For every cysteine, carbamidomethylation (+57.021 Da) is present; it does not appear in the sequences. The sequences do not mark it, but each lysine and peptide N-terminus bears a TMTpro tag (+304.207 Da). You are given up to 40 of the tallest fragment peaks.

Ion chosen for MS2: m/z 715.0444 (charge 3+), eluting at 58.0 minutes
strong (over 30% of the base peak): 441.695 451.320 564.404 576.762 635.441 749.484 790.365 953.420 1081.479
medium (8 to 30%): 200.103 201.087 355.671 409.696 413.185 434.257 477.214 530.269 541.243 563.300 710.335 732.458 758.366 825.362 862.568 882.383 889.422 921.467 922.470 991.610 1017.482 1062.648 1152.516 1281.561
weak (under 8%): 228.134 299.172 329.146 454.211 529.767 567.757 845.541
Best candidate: EEM[Oxidation]DGAQAELNALK
Certainty: very strong
Alternatives: -
Modifications: oxidation on M3 | Intensity explained: 68% | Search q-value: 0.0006 | Source protein: Tumor susceptibility gene 101 protein (Tsg101, Q61187) | Residues: 245-258 | Taxon: Mus musculus | Measured neutral mass: 2142.111 Da | Order not shown by the fragments: none
Labelled peaks: 451.32: y1; 564.40: y2; 635.44: y3; 749.48: y4; 862.57: y5; 991.61: y6; 1062.65: y7; 434.26: b1; 563.30: b2; 710.34: b3; 825.36: b4; 882.38: b5; 953.42: b6; 1081.48: b7; 1152.52: b8; 1281.56: b9; 732.46: y4-NH3; 845.54: y5-NH3; 889.42: b6-CH4SO; 1017.48: b7-CH4SO; 200.10: internal AQ; 201.09: internal AE; 228.13: internal LN; 299.17: internal LNA; 329.15: internal QAE

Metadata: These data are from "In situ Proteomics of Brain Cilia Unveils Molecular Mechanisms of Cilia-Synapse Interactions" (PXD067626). Species: Mus musculus. Experimental condition: extract: streptavidin-enriched biotinylated proteins; fraction: fraction 3. The sample was digested using trypsin. Precursors were fragmented using HCD.